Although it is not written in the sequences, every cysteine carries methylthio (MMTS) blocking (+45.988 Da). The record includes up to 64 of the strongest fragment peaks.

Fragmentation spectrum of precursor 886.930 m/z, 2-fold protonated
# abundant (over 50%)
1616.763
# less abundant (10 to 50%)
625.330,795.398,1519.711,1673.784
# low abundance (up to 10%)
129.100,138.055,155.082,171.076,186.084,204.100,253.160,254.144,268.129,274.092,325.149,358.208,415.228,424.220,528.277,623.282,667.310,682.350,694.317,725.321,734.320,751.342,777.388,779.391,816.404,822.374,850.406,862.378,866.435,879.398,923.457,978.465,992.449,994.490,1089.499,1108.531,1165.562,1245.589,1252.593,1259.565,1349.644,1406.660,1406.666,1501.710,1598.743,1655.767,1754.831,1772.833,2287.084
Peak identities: int GP 155.082, int P[+15.9949]G 171.076, int GPP[+15.9949] 268.129, int GPP[+15.9949]G 325.149, y4 358.208, y5 415.228, b5 424.220, y6 528.277, y7 625.330, y8 682.350, y9 795.398, b10 850.406, y10 866.435, y11 923.457, b12 978.465, y12 994.490, y13 1108.531, y14 1165.562, b15 1245.589, y15 1252.593, y16 1349.644, y17 1406.666, y18-H2O 1501.710, y18 1519.711, y19-H2O 1598.743, y19 1616.763, y20-H2O 1655.767, y20 1673.784
First choice: VGPP[+15.9949]GPSGNAGAP[+15.9949]GPP[+15.9949]GPGGK [good]
Calculated monoisotopic mass: 1771.8489 Da
Share of listed intensity explained: 80%
Source protein: Collagen alpha-1(I) chain (EOD39_9759, A0A444TZY1)
Precursor neutral mass: 1771.845 Da

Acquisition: Taxon: Acipenser baerii. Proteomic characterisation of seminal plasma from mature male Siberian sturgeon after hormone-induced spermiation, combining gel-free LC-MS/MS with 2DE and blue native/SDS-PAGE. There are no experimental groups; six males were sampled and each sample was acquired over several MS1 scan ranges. Conditions of this sample: material: seminal plasma; treatment: LH-RH injection. For digestion, trypsin was used. The data come from Orbitrap Exploris 480.